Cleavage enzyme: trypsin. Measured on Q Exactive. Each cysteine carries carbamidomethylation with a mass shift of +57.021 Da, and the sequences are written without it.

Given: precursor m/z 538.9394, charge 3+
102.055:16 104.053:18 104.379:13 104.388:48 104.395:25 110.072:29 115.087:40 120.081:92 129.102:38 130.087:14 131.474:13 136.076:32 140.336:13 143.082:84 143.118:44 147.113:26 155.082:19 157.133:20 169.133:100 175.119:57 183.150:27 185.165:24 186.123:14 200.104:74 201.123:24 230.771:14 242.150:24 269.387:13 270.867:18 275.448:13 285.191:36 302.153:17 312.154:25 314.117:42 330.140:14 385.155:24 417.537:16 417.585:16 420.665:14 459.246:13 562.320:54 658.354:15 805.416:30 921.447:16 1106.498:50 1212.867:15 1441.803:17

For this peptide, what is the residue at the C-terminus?
Arginine, written R.

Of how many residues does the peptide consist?
Its length is 15 residues.

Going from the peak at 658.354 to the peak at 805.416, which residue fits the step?
The observed gap, 147.062, agrees with the residue mass of phenylalanine (F), 147.068.

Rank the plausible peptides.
{"AAGLPVDADFAQFHR": "99%"}

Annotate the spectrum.
110.072 = immonium H | 115.087 = a2 | 120.081 = immonium F | 143.082 = b2 | 175.119 = y1 | 200.104 = b3 | 242.150 = internal AGL | 312.154 = internal PVD | 459.246 = y3 | 658.354 = y5 | 805.416 = y6 | 1106.498 = y9

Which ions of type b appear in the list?
b2 and b3.

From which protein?
Phosphotransferase enzyme family protein (L490_3925, A0ABR4RDI0), residues 261 to 275.